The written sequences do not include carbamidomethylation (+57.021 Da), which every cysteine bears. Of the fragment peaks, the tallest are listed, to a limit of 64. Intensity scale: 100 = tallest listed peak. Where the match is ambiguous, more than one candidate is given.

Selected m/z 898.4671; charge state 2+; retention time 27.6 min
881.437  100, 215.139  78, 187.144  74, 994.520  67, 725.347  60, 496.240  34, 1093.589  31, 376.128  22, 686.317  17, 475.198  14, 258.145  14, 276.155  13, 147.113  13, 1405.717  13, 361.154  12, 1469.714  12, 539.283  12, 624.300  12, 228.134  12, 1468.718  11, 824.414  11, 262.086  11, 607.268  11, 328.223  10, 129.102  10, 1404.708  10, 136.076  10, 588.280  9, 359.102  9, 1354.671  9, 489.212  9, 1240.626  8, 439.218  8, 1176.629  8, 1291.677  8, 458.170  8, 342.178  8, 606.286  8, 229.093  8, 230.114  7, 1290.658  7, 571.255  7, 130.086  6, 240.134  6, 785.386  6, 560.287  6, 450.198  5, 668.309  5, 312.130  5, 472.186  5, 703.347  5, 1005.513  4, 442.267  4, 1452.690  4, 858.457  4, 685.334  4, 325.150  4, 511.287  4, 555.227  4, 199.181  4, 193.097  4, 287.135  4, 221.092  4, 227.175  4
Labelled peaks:
147.113 → y1
276.155 → y2
439.218 → y3
496.240 → y4
624.300 → y5
725.347 → y6
824.414 → y7
881.437 → y8
994.520 → y9
1093.589 → y10
1240.626 → y11
1354.671 → y12
1468.718 → y13
215.139 → b2
328.223 → b3
442.267 → b4
703.347 → b6
129.102 → y1-H2O
130.086 → y1-NH3
258.145 → y2-H2O
606.286 → y5-H2O
607.268 → y5-NH3
1176.629 → y11-CH4SO
1404.708 → y13-CH4SO
539.283 → b5-NH3
685.334 → b6-H2O
686.317 → b6-NH3
785.386 → b7-NH3
187.144 → a2
193.097 → int(GY-CO)
199.181 → int(LI-CO)
221.092 → int(GY)
227.175 → int(LI)
228.134 → int(IN)
229.093 → int(NN)
230.114 → int(TQ)
262.086 → int(NM[Oxidation])
287.135 → int(TQG)
342.178 → int(INN)
361.154 → int(NM[Oxidation]V)
376.128 → int(NNM[Oxidation])
450.198 → int(TQGY)
475.198 → int(NNM[Oxidation]V)
489.212 → int(INNM[Oxidation])
136.076 → imm(Y)
1405.717 → y13-CH4SO M+1
1469.714 → y13 M+1
Sequence: TLINNM[Oxidation]VIGVTQGYEK (firm)
Mods: oxidation on M6 | Molecular formula: C78H130N20O26S | Precursor mass error: +0.6 ppm | Intensity explained: 89% | Bond coverage: 14 of 15 | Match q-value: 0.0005 | From protein: Large ribosomal subunit protein uL6 (rplF, A3DJI7) | Position in protein: 71-86 | Species: Acetivibrio thermocellus | Observed mass: 1794.920 Da | Stretches of unproven order: T1-L2

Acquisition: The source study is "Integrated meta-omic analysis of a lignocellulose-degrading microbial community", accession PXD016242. Sample conditions: organism: SEM1b microbial consortium (Ruminiclostridium thermocellum, Coprothermobacter proteolyticus, Methanothermobacter thermautotrophicus and others); material: cells from culture; medium: spruce cellulose medium; time: 13 h. Protease: trypsin. Mass spectrometer Q Exactive, fragmentation HCD.